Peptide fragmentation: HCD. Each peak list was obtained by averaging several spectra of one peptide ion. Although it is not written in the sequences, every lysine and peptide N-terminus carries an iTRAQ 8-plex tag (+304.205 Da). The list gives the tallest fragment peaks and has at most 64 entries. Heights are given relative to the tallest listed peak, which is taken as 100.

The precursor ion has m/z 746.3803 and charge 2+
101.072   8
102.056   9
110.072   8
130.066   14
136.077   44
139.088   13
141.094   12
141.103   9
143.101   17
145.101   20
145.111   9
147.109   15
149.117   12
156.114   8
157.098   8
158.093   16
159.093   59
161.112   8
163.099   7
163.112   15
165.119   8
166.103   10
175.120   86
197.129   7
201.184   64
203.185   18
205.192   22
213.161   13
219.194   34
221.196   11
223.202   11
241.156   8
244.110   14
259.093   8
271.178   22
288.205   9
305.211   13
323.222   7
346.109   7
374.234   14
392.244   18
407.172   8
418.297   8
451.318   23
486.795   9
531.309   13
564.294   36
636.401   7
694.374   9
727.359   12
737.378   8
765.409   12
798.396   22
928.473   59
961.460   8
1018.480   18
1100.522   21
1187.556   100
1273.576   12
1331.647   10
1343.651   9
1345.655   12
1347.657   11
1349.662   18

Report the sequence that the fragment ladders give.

The precursor sits at m/z 746.3803 with charge 2+, so the neutral mass is 1490.746 Da.

y ions, from the C-terminus, starting at water plus a proton (19.018):
y1 175.120: +156.102 = R
y2 288.205: +113.085 = L/I
y4 531.309: +243.104 = a gap (could be D + Q, or E + N, or G + W, in either order)
y5 694.374: +163.065 = Y
y6 765.409: +71.035 = A
y7 928.473: +163.064 = Y
y9 1100.522: +172.049 = a gap (could be D + G, in either order)
Beyond the last y ion, up to the whole peptide (MH+): 391.23 = S with the terminal +304.21

b ions: N-terminus first, starting mass one proton (1.007):
b1 392.244: +391.237 = S with the terminal +304.21
b3 564.294: +172.050 = a gap (could be D + G, in either order)
b4 727.359: +163.065 = Y
b5 798.396: +71.037 = A
b6 961.460: +163.064 = Y
b7 1018.480: +57.020 = G
End of the b ladder to MH+ - H2O: 455.26 = an unassigned stretch

b 1018.480 plus y 288.205 differs from the neutral mass plus two protons by 186.08 = W

Sequence with mass gaps: S{172.050}YAYGWLR. L = Leu or Ile.

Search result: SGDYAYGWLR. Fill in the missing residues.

172.050: GD, 172.048 by calculation
The whole peptide comes to 1490.746 Da, against 1490.746 measured.

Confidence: 0.99
Matched peaks: Imm-Y = 136.077 | y(1)-NH3 = 158.093 | Imm-W = 159.093 | y(1) = 175.120 | int. GW = 244.110 | y(2)-NH3 = 271.178 | y(2) = 288.205 | cleaved tag = 305.211 | b(1) = 392.244 | int. YGW = 407.172 | y(4) = 531.309 | b(3) = 564.294 | y(5) = 694.374 | b(4) = 727.359 | precursor-H2O++ = 737.378 | y(6) = 765.409 | b(5) = 798.396 | y(7) = 928.473 | b(6) = 961.460 | b(7) = 1018.480 | y(9) = 1100.522